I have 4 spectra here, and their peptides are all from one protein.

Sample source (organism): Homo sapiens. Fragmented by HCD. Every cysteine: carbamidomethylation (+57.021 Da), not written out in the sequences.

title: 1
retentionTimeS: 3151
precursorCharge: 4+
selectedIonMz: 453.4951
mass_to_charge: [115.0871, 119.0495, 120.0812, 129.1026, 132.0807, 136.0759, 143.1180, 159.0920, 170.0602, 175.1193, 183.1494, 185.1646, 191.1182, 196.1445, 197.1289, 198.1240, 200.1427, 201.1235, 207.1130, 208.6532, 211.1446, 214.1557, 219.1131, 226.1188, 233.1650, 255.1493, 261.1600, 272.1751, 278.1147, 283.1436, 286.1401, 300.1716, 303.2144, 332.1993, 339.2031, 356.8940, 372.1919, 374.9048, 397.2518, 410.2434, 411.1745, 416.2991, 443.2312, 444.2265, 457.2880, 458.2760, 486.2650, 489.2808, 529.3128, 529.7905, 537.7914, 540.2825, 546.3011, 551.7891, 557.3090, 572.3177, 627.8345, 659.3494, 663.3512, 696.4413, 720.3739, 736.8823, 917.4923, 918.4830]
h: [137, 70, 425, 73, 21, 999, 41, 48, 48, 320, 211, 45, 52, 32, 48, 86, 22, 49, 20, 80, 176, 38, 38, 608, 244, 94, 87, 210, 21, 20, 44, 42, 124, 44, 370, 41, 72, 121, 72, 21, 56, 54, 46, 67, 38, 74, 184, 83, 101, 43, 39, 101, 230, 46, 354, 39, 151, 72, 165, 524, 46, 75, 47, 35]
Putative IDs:
  PQLFAYNFREELKR (high, 99%)
Marked peaks: 120.0812: F immonium, 136.0759: Y immonium, 175.1193: y1+, 191.1182: internal FA-CO, 198.1240: a2+, 200.1427: y3-NH3++, 208.6532: y3++, 219.1131: internal FA, 226.1188: b2+, 233.1650: internal LF-CO, 261.1600: internal LF, 278.1147: internal YN, 303.2144: y2+, 332.1993: internal LFA, 339.2031: b3+, 416.2991: y3+, 489.2808: y7++, 529.3128: a5+, 537.7914: y8-NH3++, 540.2825: b5-NH3+, 546.3011: y8++, 557.3090: b5+, 627.8345: y9++, 663.3512: y10++, 720.3739: b6+, 736.8823: y11++

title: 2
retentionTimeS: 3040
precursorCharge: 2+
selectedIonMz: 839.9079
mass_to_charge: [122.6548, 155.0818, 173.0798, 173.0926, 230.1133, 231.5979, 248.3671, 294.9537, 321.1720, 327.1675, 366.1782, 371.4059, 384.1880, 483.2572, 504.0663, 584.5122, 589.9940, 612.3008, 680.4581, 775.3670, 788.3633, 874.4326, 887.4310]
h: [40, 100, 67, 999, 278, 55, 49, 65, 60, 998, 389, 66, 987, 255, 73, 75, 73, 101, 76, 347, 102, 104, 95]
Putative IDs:
  AGNLTNAYVYEVGPGPG (high, 99%)
Marked peaks: 155.0818: y2-H2O+, 173.0926: y2+, 230.1133: y3+, 327.1675: y4+, 384.1880: y5+, 483.2572: y6+, 612.3008: y7+, 775.3670: y8+, 788.3633: b8-NH3+, 874.4326: y9+, 887.4310: b9-NH3+

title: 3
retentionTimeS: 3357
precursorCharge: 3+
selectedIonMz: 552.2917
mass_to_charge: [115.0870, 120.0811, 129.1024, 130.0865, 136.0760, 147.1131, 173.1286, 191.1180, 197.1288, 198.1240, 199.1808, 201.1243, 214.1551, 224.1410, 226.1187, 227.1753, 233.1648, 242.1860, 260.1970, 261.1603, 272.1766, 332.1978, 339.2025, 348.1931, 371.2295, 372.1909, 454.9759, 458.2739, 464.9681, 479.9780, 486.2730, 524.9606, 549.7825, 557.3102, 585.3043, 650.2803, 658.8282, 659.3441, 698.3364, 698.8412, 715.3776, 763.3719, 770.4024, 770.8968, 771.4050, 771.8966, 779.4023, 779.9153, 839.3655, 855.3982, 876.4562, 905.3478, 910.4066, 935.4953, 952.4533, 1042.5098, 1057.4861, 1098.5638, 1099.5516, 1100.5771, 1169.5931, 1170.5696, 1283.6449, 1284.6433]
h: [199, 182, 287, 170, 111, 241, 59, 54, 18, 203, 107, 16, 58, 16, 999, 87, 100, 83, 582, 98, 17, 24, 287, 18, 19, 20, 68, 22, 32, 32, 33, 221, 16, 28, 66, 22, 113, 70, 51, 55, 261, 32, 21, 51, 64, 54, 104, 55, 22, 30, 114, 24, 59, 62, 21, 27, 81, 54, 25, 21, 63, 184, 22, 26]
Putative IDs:
  PQLFAYNFREELK (high, 99%)
Marked peaks: 120.0811: F immonium, 129.1024: y1-H2O+, 130.0865: y1-NH3+, 136.0760: Y immonium, 147.1131: y1+, 198.1240: a2+, 226.1187: b2+, 233.1648: internal LF-CO, 242.1860: y2-H2O+, 260.1970: y2+, 261.1603: internal LF, 332.1978: internal LFA, 339.2025: b3+, 371.2295: y3-H2O+, 458.2739: a4+, 486.2730: b4+, 549.7825: y8++, 557.3102: b5+, 585.3043: y9++, 658.8282: y10++, 698.3364: b11++, 698.8412: b11++ isotope, 715.3776: y11++, 770.4024: y12-H2O++, 770.8968: y12-NH3++, 771.4050: y12-NH3++ isotope, 779.4023: y12++, 935.4953: y7+, 1098.5638: y8+, 1169.5931: y9+

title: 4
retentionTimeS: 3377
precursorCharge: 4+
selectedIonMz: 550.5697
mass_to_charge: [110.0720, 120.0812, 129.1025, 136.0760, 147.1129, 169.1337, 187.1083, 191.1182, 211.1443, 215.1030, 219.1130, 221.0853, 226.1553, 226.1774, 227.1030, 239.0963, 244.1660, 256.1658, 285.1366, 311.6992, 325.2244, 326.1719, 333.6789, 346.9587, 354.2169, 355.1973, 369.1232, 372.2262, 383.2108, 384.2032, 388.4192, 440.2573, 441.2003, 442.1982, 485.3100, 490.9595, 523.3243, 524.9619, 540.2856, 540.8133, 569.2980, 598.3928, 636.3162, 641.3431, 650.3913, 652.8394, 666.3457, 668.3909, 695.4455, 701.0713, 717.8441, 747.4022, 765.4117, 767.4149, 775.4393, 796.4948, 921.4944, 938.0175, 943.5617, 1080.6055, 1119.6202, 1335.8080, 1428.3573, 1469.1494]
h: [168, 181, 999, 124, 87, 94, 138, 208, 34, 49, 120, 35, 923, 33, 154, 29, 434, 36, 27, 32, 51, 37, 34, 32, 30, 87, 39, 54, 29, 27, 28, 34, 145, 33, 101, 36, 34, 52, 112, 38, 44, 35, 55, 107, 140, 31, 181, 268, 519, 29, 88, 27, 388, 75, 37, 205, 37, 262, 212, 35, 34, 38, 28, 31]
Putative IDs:
  VPKPEVDVGVVHFTPLIQPK (high, 99%)
Marked peaks: 110.0720: H immonium, 120.0812: F immonium, 129.1025: y1-H2O+, 147.1129: y1+, 169.1337: a2+, 187.1083: internal VD-CO, 211.1443: internal PL, 215.1030: internal VD, 226.1553: y2-H2O+, 227.1030: internal PE, 244.1660: y2+, 256.1658: internal VGV, 285.1366: internal HF, 325.2244: b3+, 326.1719: internal PEV, 355.1973: y3-NH3+, 372.2262: y3+, 383.2108: b7++, 384.2032: internal VHF, 441.2003: internal PEVD, 485.3100: y4+, 540.8133: y9++, 598.3928: y5+, 650.3913: b6+, 666.3457: internal PKPEVD, 668.3909: y12++, 695.4455: y6+, 747.4022: b7-H2O+, 765.4117: b7+, 775.4393: y14++, 796.4948: y7+, 921.4944: b9+, 938.0175: y17++, 943.5617: y8+, 1080.6055: y9+

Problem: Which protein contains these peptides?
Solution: Dimethyladenosine transferase 1, mitochondrial (TFB1M, Q8WVM0).

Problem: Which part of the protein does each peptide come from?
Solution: AGNLTNAYVYEVGPGPG (51-67), VPKPEVDVGVVHFTPLIQPK (218-237), PQLFAYNFREELK (315-327), PQLFAYNFREELKR (315-328).

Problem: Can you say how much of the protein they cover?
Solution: Of 346 residues, they cover 51 (15%).